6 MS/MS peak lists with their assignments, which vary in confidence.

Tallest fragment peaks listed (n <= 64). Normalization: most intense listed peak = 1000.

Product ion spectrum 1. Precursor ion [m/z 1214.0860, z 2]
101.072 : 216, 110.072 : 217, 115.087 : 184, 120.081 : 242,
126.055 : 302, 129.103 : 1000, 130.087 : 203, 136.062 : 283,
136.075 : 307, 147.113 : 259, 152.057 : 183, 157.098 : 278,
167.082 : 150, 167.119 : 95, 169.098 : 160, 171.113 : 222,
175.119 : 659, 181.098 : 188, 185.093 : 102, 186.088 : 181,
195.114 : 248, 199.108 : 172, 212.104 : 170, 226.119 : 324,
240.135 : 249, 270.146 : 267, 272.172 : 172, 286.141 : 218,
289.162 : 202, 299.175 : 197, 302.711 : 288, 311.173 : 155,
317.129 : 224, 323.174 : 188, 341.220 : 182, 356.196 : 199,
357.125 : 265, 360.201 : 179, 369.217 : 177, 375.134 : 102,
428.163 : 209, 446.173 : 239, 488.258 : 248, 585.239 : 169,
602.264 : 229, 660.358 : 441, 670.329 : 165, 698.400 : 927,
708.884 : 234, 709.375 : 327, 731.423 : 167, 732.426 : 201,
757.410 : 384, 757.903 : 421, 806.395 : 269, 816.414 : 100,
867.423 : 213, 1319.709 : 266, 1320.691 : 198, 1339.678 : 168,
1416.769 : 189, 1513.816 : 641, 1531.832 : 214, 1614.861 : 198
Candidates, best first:
  GVEMNAITPPPPSSALS[+79.9663]PLGAAGGR, probability 90%
  GVEMNAITPPPPSS[+79.9663]ALSPLGAAGGR, probability 5%
Fragment ions under the best match: 129.103 = a(2), 157.098 = b(2), 167.082 = internal PS-H2O, 167.119 = internal PP-CO, 171.113 = internal LG, 175.119 = y(1), 181.098 = internal TP-H2O, 185.093 = internal PS, 186.088 = internal NA, 195.114 = internal PP, 199.108 = internal TP, 286.141 = b(3), 289.162 = y(3), 299.175 = internal NAI, 317.129 = internal MNA, 357.125 = internal EMN-H2O, 360.201 = y(4), 375.134 = internal EMN, 446.173 = internal EMNA, 488.258 = y(6), 585.239 = b(6)-NH3, 602.264 = b(6), 660.358 = y(15)-H3PO4^2+, 698.400 = y(8), 708.884 = y(16)-H3PO4^2+, 757.410 = y(17)-H3PO4^2+, 806.395 = y(17)^2+, 1319.709 = y(15)-H3PO4, 1416.769 = y(16)-H3PO4, 1513.816 = y(17)-H3PO4, 1614.861 = y(18)-H3PO4

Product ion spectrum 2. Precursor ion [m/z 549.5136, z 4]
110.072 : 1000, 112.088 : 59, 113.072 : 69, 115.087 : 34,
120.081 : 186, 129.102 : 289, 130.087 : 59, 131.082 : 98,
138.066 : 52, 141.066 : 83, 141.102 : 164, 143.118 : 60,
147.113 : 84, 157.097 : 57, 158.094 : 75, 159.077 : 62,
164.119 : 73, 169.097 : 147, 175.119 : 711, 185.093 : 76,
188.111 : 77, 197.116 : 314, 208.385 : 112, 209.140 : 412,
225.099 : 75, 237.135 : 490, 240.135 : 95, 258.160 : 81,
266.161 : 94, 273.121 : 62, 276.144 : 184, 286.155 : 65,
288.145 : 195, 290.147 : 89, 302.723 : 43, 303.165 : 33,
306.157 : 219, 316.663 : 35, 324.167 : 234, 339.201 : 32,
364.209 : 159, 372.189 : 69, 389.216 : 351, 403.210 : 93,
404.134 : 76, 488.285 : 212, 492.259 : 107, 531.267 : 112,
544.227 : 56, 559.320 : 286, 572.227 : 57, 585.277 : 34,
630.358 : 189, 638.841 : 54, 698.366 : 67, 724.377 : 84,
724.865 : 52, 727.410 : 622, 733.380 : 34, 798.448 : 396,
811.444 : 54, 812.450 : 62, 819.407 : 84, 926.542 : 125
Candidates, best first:
  HVSPAGTGNGS[+79.9663]SHKAPAAVVDR, probability 50%
  HVSPAGTGNGSS[+79.9663]HKAPAAVVDR, probability 30%
  HVS[+79.9663]PAGTGNGSSHKAPAAVVDR, probability 10%
  HVSPAGT[+79.9663]GNGSSHKAPAAVVDR, probability 5%
Fragment ions under the best match: 110.072 = immonium H, 112.088 = immonium R-NH3, 131.082 = internal GT-CO, 141.066 = internal GT-H2O, 141.102 = internal PA-CO, 157.097 = internal SP-CO, 158.094 = y(1)-NH3, 159.077 = internal GT, 169.097 = internal PA, 175.119 = y(1), 185.093 = internal SP, 209.140 = a(2), 225.099 = internal SH, 237.135 = b(2), 240.135 = internal APA, 266.161 = internal HK, 273.121 = y(2)-NH3, 290.147 = y(2), 306.157 = b(3)-H2O, 316.663 = b(7)-H2O^2+, 324.167 = b(3), 339.201 = internal PAAV, 364.209 = y(7)^2+, 372.189 = y(3)-NH3, 389.216 = y(3), 403.210 = b(4)-H2O, 488.285 = y(4), 492.259 = b(5), 531.267 = b(6)-H2O, 559.320 = y(5), 630.358 = y(6), 638.841 = y(13)-H3PO4^2+, 724.377 = y(15)-H3PO4^2+, 727.410 = y(7), 798.448 = y(8), 926.542 = y(9)

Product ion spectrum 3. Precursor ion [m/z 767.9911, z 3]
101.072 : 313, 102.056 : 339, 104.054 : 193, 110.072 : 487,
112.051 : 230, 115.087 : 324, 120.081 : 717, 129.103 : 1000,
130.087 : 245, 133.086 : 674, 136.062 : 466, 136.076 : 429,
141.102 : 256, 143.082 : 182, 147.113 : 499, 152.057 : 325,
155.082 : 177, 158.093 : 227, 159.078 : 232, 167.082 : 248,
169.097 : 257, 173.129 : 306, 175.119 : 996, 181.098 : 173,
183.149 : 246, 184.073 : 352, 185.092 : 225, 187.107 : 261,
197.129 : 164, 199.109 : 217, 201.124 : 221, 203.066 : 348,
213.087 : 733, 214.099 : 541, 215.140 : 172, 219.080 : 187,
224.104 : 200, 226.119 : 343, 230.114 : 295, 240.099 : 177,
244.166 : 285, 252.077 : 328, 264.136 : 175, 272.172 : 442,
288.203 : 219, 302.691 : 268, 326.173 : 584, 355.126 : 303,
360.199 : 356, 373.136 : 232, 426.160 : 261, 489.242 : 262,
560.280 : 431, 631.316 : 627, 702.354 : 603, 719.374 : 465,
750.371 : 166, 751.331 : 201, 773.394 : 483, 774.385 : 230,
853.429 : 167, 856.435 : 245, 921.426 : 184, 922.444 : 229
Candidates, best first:
  DSSTAPDLIS[+79.9663]DEAM[+15.9949]AAAAEANR, probability 35%
  DSS[+79.9663]TAPDLISDEAM[+15.9949]AAAAEANR, probability 25%
  DSST[+79.9663]APDLISDEAM[+15.9949]AAAAEANR, probability 20%
Fragment ions under the best match: 102.056 = immonium E, 104.054 = immonium M, 158.093 = y(1)-NH3, 175.119 = y(1), 203.066 = b(2), 326.173 = internal PDL, 360.199 = y(3), 373.136 = b(4)-H2O, 489.242 = y(4), 560.280 = y(5), 631.316 = y(6), 702.354 = y(7), 773.394 = y(8)

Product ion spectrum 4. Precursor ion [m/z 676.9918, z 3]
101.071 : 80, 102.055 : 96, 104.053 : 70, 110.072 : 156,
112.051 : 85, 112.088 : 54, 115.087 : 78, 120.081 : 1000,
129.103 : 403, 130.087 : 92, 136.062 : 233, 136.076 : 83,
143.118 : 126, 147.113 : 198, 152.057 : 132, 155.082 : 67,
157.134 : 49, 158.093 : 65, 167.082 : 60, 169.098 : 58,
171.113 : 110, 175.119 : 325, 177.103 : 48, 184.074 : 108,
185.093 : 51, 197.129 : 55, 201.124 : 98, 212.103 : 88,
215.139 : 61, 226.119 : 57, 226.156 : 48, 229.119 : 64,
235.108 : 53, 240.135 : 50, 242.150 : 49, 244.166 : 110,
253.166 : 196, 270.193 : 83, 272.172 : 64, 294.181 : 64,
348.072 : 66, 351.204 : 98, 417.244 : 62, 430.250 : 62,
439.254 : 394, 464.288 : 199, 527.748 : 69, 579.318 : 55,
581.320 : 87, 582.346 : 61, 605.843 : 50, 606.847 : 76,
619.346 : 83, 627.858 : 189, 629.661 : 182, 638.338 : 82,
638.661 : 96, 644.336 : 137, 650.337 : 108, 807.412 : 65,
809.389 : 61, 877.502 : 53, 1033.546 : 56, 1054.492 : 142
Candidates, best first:
  LRPSRPTS[+79.9663]PPNSSPNGER, probability 50%
  LRPS[+79.9663]RPTSPPNSSPNGER, probability 5%
Fragment ions under the best match: 102.055 = immonium E, 112.088 = immonium R-NH3, 158.093 = y(1)-NH3, 175.119 = y(1), 253.166 = b(2)-NH3, 270.193 = b(2), 439.254 = b(8)-H3PO4^2+, 527.748 = y(10)^2+, 644.336 = p-H3PO4^3+, 877.502 = b(8)-H3PO4, 1054.492 = y(10)

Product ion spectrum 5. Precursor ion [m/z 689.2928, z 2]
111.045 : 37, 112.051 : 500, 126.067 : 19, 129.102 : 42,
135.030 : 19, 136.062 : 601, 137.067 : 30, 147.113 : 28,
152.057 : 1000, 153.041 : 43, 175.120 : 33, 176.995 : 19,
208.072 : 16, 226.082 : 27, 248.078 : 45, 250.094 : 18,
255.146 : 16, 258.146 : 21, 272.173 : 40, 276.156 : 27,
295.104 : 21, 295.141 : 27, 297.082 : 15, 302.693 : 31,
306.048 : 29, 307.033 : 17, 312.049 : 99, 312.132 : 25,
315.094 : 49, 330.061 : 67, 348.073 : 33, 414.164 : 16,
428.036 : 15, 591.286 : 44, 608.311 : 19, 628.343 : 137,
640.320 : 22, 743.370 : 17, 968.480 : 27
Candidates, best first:
  NQS[+79.9663]PQDPSATPR, probability 90%
Fragment ions: 175.120 = y(1), 226.082 = b(2)-NH3, 255.146 = y(2)-NH3, 272.173 = y(2), 312.132 = b(3)-H3PO4, 628.343 = y(6), 743.370 = y(7), 968.480 = y(9)

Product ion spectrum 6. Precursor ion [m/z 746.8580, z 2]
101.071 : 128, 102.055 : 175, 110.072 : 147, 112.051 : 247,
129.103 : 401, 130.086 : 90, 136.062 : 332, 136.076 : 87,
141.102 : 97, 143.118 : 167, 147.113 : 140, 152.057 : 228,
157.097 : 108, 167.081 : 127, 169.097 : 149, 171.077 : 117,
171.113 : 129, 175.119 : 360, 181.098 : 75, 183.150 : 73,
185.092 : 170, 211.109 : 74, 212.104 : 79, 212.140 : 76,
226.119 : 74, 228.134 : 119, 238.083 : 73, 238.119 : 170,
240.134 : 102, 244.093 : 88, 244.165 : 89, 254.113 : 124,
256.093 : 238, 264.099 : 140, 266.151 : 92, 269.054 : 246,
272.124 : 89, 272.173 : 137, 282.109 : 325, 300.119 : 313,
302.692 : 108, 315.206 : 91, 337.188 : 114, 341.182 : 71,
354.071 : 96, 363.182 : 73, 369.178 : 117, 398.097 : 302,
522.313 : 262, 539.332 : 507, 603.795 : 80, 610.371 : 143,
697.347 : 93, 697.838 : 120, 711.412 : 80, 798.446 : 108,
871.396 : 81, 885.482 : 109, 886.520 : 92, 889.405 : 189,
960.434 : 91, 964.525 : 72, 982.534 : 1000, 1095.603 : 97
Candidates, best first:
  ST[+79.9663]ELPSSTAPPAVR, probability 55%
  S[+79.9663]TELPSSTAPPAVR, probability 45%
Fragment ions under the best match: 102.055 = immonium E, 171.077 = b(2)-H3PO4, 175.119 = y(1), 254.113 = internal PSS-H2O, 266.151 = internal APP, 269.054 = b(2), 272.124 = internal PSS, 300.119 = b(3)-H3PO4, 337.188 = internal APPA, 398.097 = b(3), 539.332 = y(5), 610.371 = y(6), 711.412 = y(7), 798.446 = y(8), 885.482 = y(9), 964.525 = y(10)-H2O, 982.534 = y(10)

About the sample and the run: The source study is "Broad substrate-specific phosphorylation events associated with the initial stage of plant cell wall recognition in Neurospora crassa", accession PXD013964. Organism: Neurospora crassa. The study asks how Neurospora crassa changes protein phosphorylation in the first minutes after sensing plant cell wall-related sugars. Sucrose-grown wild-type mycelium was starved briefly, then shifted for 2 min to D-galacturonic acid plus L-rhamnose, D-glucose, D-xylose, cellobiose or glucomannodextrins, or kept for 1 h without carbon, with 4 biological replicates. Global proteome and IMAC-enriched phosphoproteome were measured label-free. Protein cleavage by trypsin. Acquisition was done on Q Exactive.